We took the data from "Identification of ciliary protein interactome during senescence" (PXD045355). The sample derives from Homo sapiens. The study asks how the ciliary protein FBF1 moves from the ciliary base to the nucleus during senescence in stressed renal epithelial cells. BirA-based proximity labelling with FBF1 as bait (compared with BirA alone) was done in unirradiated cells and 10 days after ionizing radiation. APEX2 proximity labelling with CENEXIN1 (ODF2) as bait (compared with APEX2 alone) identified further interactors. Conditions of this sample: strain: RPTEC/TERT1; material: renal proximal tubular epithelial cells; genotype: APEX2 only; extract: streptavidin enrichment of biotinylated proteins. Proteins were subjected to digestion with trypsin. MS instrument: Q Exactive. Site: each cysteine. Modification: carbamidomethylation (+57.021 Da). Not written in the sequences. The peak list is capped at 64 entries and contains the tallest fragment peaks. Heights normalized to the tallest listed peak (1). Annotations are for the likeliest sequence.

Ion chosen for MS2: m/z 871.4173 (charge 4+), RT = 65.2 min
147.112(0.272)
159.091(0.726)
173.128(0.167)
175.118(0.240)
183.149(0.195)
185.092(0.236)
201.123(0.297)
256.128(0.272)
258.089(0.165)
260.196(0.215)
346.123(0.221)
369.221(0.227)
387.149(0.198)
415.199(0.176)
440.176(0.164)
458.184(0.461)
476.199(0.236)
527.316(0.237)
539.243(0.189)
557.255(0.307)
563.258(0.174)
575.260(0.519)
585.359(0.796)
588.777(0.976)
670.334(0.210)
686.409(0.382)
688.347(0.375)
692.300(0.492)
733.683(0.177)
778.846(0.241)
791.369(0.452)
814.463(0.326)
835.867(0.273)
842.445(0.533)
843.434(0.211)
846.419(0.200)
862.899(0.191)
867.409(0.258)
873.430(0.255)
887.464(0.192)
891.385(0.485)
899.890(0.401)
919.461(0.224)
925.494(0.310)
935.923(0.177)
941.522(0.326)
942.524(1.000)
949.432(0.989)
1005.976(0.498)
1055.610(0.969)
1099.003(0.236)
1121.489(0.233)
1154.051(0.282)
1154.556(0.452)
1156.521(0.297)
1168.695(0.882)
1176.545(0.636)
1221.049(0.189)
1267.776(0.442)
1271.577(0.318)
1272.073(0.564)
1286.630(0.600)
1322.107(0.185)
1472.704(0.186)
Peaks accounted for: y(1) +R (175.118), y(4) +EVC (563.258), y(5) +E (692.300), y(6) +V (791.369), y(7) +K (919.461), y(9) +PC (1176.545), y(9)++ (588.777), y(12)++ +HQD (778.846), y(13)++ +N (835.867), y(14)++ +Q (899.890), y(15)++ +V (949.432), y(16)++ +L (1005.976), y(17)++ +W (1099.003), y(18)++ +D (1156.521), y(19)++ +E (1221.049), y(20)++ +T (1271.577), b(5) (527.316), b(8) +PSM (842.445), b(12) (1286.630), b(13) +W (1472.704), b(20)++ (1154.051), y(14)-NH3++ (891.385), int LS-CO (173.128), int PS (185.092), int LS (201.123), int PC (258.089), int TED (346.123), int DWL (415.199), imm. W (159.091), b(20)++ iso1 (1154.556), y(20)++ iso1 (1272.073)
Top hit: KPLSTPSMVTEDWLVQNHQDPCKVEEVCR
Chance of being right: 99%
Modifications: only the fixed ones
Elemental formula: C148H236N42O49S3
Precursor mass error: -0.8 ppm
Bonds covered: 17 of 28
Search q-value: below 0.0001
Observed mass: 3481.640 Da
Likely interfering peptide: DTTSAVLIQQTPEVIK, 2+, precursor 871.98. Ions: y(1) (147.112), y(2) (260.196), b(5) (476.199), y(5) (585.359), y(6) (686.409), b(7) (688.347), y(7) (814.463), y(8) (942.524), y(9) (1055.610), y(10) (1168.695)